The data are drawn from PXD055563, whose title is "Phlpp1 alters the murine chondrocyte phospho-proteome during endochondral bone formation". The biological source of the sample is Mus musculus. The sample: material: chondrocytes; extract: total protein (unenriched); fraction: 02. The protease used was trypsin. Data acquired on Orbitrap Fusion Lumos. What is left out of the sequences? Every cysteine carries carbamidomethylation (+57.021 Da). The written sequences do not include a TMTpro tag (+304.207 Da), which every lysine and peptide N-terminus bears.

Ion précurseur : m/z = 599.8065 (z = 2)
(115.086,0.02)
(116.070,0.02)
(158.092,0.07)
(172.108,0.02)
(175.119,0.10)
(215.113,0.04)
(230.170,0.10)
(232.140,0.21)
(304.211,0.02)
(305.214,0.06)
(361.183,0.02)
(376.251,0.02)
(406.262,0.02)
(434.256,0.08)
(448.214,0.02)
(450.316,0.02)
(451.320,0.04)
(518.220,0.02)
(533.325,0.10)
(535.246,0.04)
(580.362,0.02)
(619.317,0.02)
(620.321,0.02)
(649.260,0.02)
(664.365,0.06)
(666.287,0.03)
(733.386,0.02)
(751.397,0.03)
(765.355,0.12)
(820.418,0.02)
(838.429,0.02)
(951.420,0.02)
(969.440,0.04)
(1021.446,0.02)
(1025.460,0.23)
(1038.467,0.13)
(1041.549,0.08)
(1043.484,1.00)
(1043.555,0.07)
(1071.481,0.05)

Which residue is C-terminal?
Arginine (R)

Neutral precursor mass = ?
1197.598 Da; that is (m/z − 1.00728) times 2.

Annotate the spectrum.
175.12 y1 | 232.14 y2 | 361.18 y3 | 448.21 y4 | 535.25 y5 | 666.29 y6 | 765.36 y7 | 434.26 b1 | 533.33 b2 | 664.37 b3 | 751.40 b4 | 838.43 b5 | 158.09 y1-NH3 | 215.11 y2-NH3 | 518.22 y5-NH3 | 649.26 y6-NH3 | 733.39 b4-H2O | 820.42 b5-H2O | 406.26 a1 | 305.21 intact tag

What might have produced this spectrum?
EVMSSEGR [0.99]

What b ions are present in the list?
b1, b2, b3, b4 and b5.